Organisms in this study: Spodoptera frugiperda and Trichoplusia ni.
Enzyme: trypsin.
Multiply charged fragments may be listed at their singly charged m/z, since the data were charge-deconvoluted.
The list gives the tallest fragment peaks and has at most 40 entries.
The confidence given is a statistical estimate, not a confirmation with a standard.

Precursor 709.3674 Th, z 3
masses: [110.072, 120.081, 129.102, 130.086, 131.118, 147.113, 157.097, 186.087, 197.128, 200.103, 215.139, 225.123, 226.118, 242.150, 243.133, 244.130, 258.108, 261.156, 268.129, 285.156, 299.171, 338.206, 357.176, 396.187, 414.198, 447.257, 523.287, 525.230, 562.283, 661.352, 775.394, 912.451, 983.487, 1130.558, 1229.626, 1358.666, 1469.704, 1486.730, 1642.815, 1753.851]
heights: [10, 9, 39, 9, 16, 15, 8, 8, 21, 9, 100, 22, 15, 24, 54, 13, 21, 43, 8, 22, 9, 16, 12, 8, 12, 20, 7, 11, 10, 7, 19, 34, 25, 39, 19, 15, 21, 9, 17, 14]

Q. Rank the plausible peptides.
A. ELLQGVQEVFAHNVDSVNK
Certainty: confident, 99%

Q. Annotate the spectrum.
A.
y1	147.11
y2	261.16
y4	447.26
y5	562.28
y6	661.35
y7	775.39
y8	912.45
y9	983.49
y10	1130.56
y11	1229.63
y12	1358.67
y13	1486.73
y15	1642.82
b2	243.13
y1-H2O	129.10
y1-NH3	130.09
y2-NH3	244.13
y13-NH3	1469.70
y16-NH3	1753.85
b2-H2O	225.12
b3-H2O	338.21
b5-H2O	523.29
a2	215.14
internal GV	157.10
internal QG	186.09
internal LQ	242.15
internal QE	258.11
internal QGV	285.16
internal LQG	299.17
internal VQE	357.18
internal GVQE	414.20
immonium H	110.07
immonium F	120.08